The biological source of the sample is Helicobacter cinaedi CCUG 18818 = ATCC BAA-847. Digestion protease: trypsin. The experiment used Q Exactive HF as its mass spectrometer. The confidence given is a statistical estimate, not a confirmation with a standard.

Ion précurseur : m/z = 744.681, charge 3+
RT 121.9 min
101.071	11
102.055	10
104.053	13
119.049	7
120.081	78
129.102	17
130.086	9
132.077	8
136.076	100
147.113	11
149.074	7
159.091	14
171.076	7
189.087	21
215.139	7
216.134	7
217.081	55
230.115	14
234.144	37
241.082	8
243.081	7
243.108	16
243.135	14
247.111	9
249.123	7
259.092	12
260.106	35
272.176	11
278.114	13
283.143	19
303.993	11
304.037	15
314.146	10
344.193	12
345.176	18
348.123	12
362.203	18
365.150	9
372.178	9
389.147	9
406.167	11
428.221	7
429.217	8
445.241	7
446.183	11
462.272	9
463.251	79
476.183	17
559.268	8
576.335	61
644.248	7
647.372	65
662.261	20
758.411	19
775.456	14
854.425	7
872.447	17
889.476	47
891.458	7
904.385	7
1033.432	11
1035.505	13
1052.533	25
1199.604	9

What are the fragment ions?
- 147.113: y1 +K
- 234.144: y2 +S
- 362.203: y3 +Q
- 463.251: y4 +T
- 576.335: y5 +L
- 647.372: y6 +A
- 889.476: y8 +NQ
- 445.241: y8²⁺
- 1052.533: y9 +Y
- 1199.604: y10 +F
- 217.081: b2 +SE
- 348.123: b3 +M
- 476.183: b4 +Q
- 662.261: b5 +W
- 904.385: b7 +LE
- 1033.432: b8 +E
- 129.102: y1-H2O
- 130.086: y1-NH3
- 216.134: y2-H2O
- 344.193: y3-H2O
- 345.176: y3-NH3
- 758.411: y7-NH3
- 872.447: y8-NH3
- 1035.505: y9-NH3
- 644.248: b5-H2O
- 189.087: a2
- 215.139: int. LT
- 230.115: int. TQ
- 241.082: int. EE-H2O
- 243.108: int. NQ
- 243.135: int. LE
- 259.092: int. EE
- 260.106: int. MQ
- 278.114: int. YN
- 314.146: int. NQA
- 372.178: int. LEE
- 389.147: int. EMQ
- 446.183: int. MQW
- 559.268: int. MQWL
- 101.071: Q immonium
- 102.055: E immonium
- 104.053: M immonium
- 120.081: F immonium
- 136.076: Y immonium
- 159.091: W immonium

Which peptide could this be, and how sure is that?
SEMQWLEEFYNQALTQSK (near certain, 99%)

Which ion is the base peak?
That's Y immonium at m/z 136.076, in other words the immonium ion of tyrosine.

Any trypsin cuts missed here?
There are none.

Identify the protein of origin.
Biotin sulfoxide reductase (bisC, A0AAI8MPH3), residues 579 to 596.